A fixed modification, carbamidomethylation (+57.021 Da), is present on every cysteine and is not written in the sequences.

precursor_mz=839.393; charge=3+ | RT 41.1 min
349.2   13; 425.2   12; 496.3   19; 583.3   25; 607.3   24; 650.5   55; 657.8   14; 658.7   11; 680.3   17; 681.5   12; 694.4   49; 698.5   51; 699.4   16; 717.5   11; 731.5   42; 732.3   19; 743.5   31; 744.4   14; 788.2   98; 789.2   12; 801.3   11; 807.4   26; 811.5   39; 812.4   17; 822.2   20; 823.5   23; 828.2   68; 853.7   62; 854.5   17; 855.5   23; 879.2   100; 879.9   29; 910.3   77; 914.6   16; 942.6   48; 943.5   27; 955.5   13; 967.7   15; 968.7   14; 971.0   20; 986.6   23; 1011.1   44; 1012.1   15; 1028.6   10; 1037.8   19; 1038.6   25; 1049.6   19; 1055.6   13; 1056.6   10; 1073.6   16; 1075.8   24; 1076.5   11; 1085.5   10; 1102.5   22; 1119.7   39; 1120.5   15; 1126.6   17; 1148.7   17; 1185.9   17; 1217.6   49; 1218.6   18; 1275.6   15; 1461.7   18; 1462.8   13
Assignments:
* 349.2 = y3+
* 496.3 = y4+
* 583.3 = y5+
* 698.5 = y6+
* 811.5 = y7+
* 942.6 = y8+
* 1055.6 = y9+
* 650.5 = y11++
* 955.5 = b9+
* 1102.5 = b10+
* 1217.6 = b11+
* 657.8 = b12++
* 1461.7 = b13+
* 731.5 = b13++
* 788.2 = b14++
* 853.7 = b15++
* 910.3 = b16++
* 967.7 = b17++
* 1011.1 = b18++
* 1185.9 = b21++
* 694.4 = b7-H2O+
* 823.5 = b8-NH3+
* 1075.8 = b19-H2O++
* 699.4 = y6+ iso1
* 812.4 = y7+ iso1
* 943.5 = y8+ iso1
* 1056.6 = y9+ iso1
* 1218.6 = b11+ iso1
* 1462.8 = b13+ iso1
Candidates, best first:
1. VLGNNDVQDFDPFLMLDSFDSK (prob. 90%)
Elemental formula: C112H166N26O38S
Calculated mass: 2515.1577 Da
Explained intensity: 55%
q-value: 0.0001
Observed mass: 2515.157 Da

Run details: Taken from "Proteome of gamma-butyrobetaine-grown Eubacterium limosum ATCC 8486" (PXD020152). The sample material stems from Eubacterium limosum. The sample: strain: ATCC 8486; genome: CP019962.1; material: cells; treatment: gamma-butyrobetaine as growth substrate; dose: 50 mM; medium: defined anaerobic low salt medium. Protein cleavage by trypsin. Mass spectrometer: Orbitrap Fusion. Expect fragment mass errors of up to 0.5 m/z.